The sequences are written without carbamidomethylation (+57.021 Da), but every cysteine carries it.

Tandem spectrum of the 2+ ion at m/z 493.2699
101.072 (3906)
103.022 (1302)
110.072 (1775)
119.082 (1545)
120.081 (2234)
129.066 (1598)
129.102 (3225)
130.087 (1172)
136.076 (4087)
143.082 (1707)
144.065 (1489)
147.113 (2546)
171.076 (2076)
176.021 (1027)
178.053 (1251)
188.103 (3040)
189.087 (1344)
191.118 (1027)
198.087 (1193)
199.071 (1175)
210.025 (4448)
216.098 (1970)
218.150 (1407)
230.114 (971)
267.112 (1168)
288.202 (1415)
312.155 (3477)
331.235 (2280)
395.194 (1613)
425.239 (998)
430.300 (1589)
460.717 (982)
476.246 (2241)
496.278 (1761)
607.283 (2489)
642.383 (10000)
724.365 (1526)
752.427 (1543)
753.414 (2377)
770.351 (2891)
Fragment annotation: 101.07 [Imm-Q] | 129.10 [y1-18] | 130.09 [y1-17] | 147.11 [y1] | 188.10 [a2] | 198.09 [b2-18] | 199.07 [b2-17] | 216.10 [b2] | 218.15 [y2] | 312.16 [int PDV] | 331.24 [y3] | 425.24 [int PDVL] | 430.30 [y4] | 496.28 [int PDVLA] | 642.38 [y6] | 752.43 [y7-18] | 753.41 [y7-17]
Proposed sequence: NTQPDVLAK (confidence 0.99)
Mass error: +1.3 ppm
Order not fixed by the main ion series: N1-T2, P4-D5

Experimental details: Protease for the digest: trypsin. Instrument and fragmentation method: Q Exactive, HCD.